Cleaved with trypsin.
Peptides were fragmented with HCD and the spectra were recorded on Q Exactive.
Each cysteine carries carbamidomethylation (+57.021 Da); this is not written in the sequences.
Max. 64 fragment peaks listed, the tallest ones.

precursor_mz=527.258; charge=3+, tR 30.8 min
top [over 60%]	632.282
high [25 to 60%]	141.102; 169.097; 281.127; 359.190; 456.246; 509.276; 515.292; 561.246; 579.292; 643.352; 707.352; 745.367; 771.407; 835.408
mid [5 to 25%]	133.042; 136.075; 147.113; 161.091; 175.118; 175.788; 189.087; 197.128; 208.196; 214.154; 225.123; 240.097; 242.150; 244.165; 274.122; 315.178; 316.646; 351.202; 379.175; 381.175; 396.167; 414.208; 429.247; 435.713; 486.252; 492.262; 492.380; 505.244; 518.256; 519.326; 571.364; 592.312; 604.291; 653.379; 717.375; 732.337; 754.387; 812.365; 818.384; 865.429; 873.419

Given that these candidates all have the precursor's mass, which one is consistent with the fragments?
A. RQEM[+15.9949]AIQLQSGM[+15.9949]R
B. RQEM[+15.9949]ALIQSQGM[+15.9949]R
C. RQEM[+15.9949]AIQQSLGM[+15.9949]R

C; RQEM[+15.9949]AIQQSLGM[+15.9949]R.

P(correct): 0.90
Interpreted peaks:
y1 175.12
b4^2 281.13
y3-CH4SO 315.18
b5^2 316.65
y3 379.18
b3 414.21
y4 492.26
y5-CH4SO 515.29
b4 561.25
y5 579.29
a5 604.29
b5 632.28
y6-CH4SO 643.35
y6 707.35
a6 717.38
b6 745.37
y7-CH4SO 771.41
y7-NH3 818.38
y7 835.41
b7 873.42